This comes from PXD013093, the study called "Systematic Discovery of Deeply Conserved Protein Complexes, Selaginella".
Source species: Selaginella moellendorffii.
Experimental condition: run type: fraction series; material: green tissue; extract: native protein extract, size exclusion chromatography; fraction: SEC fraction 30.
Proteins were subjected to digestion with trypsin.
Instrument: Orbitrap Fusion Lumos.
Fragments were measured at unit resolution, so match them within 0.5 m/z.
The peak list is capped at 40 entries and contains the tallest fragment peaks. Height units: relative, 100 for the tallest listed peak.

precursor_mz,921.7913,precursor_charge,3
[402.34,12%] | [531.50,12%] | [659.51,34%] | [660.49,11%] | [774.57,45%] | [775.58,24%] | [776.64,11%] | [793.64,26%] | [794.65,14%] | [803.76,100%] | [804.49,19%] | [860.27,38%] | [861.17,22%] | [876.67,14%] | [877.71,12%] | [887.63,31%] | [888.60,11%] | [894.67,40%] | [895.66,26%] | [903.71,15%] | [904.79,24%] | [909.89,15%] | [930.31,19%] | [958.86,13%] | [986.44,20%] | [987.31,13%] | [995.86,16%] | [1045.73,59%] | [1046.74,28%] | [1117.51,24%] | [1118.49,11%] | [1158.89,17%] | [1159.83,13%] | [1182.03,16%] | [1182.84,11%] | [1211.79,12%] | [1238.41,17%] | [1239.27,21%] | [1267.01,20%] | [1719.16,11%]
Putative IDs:
* GIGFVTFATPDEANNAISALDGAELGGR (highly likely)
Formula: C120H187N33O42 | Calculated mass: 2762.3511 Da | Error: +0.3 ppm | Intensity explained: 80% | Bond coverage: 12 of 27 | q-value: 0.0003 | Protein match: RRM domain-containing protein (SELMODRAFT_15428, D8QNN8) | Residues: 160-187 | Species: Selaginella moellendorffii
Labelled peaks: 803.76 = b16++, 1045.73 = y11, 774.57 = y8, 894.67 = b9, 860.27 = b17++, 659.51 = y7, 887.63 = y9, 1046.74 = y11 isotope, 895.66 = b9 isotope, 793.64 = b8, 1117.51 = b23++, 986.44 = y20++, 1267.01 = b26++, 930.31 = b19-H2O++, 1158.89 = y12, 1238.41 = b25++, 1182.03 = b24++, 995.86 = b20++, 903.71 = b18++, 794.65 = b8 isotope, 876.67 = b9-H2O, 958.86 = y10, 1159.83 = y12 isotope, 1211.79 = y13-H2O, 402.34 = y4, 531.50 = y5, 660.49 = y7 isotope, 888.60 = y9 isotope, 1719.16 = b17